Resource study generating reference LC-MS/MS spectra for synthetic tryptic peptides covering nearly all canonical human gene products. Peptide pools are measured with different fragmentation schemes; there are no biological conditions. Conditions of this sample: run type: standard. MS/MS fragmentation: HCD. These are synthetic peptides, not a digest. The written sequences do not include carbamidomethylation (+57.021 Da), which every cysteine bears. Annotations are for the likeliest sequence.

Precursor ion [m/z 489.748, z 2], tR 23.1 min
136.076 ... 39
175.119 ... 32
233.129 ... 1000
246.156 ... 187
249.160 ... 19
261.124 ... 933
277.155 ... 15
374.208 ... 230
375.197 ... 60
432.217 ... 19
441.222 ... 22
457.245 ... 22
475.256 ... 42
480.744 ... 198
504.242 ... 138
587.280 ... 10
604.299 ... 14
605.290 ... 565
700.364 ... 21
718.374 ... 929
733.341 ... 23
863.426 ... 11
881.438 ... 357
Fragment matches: {"y1 +R": 175.12, "y2 +A": 246.16, "y3 +E": 375.20, "y4 +E": 504.24, "y5 +T": 605.29, "y6 +L": 718.37, "y7 +Y": 881.44, "y7(2+)": 441.22, "b2 +PY": 261.12, "b3 +L": 374.21, "b4 +T": 475.26, "b5 +E": 604.30, "b6 +E": 733.34, "y5-18": 587.28, "y6-18": 700.36, "y7-18": 863.43, "y7-18(2+)": 432.22, "b4-18": 457.25, "a2": 233.13, "p-18(2+)": 480.74, "int. YL-28": 249.16, "int. YL": 277.16, "Y immonium": 136.08}
Best candidate: PYLTEEAR - 99%
Chemical formula: C43H67N11O15; Theoretical neutral mass: 977.4818 Da; Bonds covered: 7 of 7; Stretches of unproven order: none